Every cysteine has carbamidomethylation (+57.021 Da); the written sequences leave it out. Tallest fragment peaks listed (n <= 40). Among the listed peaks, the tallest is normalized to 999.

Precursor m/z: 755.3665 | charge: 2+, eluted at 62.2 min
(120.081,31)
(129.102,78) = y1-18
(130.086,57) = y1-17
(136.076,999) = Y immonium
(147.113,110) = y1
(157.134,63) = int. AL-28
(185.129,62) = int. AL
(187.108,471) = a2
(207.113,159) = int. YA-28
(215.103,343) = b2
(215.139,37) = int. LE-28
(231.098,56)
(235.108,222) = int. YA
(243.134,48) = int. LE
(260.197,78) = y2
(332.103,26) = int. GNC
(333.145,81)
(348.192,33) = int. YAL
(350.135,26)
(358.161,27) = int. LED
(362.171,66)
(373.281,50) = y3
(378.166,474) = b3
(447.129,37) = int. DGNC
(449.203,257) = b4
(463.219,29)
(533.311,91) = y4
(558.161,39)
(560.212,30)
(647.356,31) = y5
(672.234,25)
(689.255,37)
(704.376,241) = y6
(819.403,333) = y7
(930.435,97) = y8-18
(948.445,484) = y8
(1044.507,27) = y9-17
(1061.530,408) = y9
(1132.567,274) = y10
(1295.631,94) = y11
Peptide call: DVYALEDGNCLLK, probability 0.99
Monoisotopic mass: 1508.7181 Da
Error: +0.2 ppm
Matched intensity: 93%
Bond coverage: 11 of 12
Precursor neutral mass: 1508.718 Da

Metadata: Protease for the digest: trypsin. Acquisition details: instrument Orbitrap Exploris 480, fragmentation HCD.